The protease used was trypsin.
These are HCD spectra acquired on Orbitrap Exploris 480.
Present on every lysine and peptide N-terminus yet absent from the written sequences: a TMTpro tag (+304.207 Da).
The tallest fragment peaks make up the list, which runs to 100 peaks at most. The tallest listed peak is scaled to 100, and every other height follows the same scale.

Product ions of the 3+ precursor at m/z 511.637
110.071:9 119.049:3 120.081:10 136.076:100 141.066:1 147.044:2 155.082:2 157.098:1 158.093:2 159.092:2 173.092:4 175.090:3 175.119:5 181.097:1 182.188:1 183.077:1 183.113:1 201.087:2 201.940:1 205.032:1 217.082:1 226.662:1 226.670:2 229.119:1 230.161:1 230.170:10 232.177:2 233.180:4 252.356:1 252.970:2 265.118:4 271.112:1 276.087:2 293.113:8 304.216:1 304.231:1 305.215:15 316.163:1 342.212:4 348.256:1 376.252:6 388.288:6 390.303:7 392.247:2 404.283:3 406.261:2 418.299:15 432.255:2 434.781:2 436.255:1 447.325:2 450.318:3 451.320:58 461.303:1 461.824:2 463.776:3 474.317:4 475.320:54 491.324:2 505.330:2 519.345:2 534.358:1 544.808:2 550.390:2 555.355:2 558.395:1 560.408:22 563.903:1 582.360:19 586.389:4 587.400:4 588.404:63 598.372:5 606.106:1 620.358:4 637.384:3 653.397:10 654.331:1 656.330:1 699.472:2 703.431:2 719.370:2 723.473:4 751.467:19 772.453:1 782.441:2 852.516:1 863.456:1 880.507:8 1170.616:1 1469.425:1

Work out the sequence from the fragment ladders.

The precursor sits at m/z 511.637 with charge 3+, so the neutral mass is 1531.889 Da.

Reading from the C-terminal end, the y series starts at water plus a proton (19.018):
y1 451.320: +432.302 = K(+304.21)
y2 582.360: +131.040 = M
y3 653.397: +71.037 = A
y4 782.441: +129.044 = E
The last y ion falls 750.46 short of MH+, which corresponds to a gap (residues unknown)

b series, N-terminal end first, starting from the mass of a proton (1.007):
b1 418.299: +417.292 = L/I with the terminal +304.21
b2 475.320: +57.021 = G
b3 588.404: +113.084 = L/I
b4 751.467: +163.063 = Y
b5 880.507: +129.040 = E
MH+ minus water minus the last b ion: 634.38 = a gap (residues unknown)

Peptide match LGIYEAMK; calc. mass 1531.893 Da. Telling L from I takes more than these masses.

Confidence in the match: 99%
Labelled peaks: y1 451.320, y2 582.360, y3 653.397, y4 782.441, b1 418.299, b2 475.320, b3 588.404, b4 751.467, b5 880.507, a1 390.303, a2 447.325, a3 560.408, a4 723.473, a5 852.516, EA-28 internal 173.092, EA-18 internal 183.077, EA internal 201.087, YE-28 internal 265.118, YE internal 293.113, imm Y 136.076, whole tag 305.215